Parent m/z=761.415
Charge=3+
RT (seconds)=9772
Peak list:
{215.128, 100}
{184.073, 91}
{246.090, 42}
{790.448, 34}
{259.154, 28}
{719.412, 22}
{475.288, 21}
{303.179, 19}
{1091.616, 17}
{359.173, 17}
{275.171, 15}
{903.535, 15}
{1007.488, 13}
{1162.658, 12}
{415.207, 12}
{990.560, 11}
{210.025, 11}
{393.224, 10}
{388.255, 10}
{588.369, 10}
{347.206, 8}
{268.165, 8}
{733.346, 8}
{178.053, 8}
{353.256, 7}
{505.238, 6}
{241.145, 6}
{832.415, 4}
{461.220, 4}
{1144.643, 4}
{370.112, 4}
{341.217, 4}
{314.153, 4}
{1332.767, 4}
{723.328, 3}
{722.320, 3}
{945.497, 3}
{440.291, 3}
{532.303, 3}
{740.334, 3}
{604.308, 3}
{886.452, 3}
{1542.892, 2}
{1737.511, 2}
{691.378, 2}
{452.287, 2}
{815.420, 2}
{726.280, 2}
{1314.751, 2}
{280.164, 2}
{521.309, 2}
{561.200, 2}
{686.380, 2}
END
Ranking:
- MNIFFSPLGIATSLAMLSLGAK	99%
Calculated mass: 2281.2214 Da | Share of listed intensity explained: 43% | Organism: Salmo salar | Neutral mass: 2281.223 Da | Cleavage: one end was not made by the enzyme | Order not shown by the fragments: M1-N2, F4-S6, P7-L8, G20-K22
Peak assignments:
246.09	b2
268.17	PLG internal
275.17	y3
359.17	b3
388.26	y4
452.29	PLGIA internal
475.29	y5
588.37	y6
719.41	y7
722.32	b6-H2O
723.33	b6-NH3
740.33	b6
790.45	y8
903.54	y9
990.56	y10
1007.49	b9
1091.62	y11
1144.64	y12-H2O
1162.66	y12
1314.75	y14-H2O
1332.77	y14
1542.89	y16

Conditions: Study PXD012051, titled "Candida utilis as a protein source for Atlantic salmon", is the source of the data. The material is from Salmo salar. Experimental condition: material: blood plasma. Protein digestion was performed with trypsin. Instrument of acquisition: Q Exactive.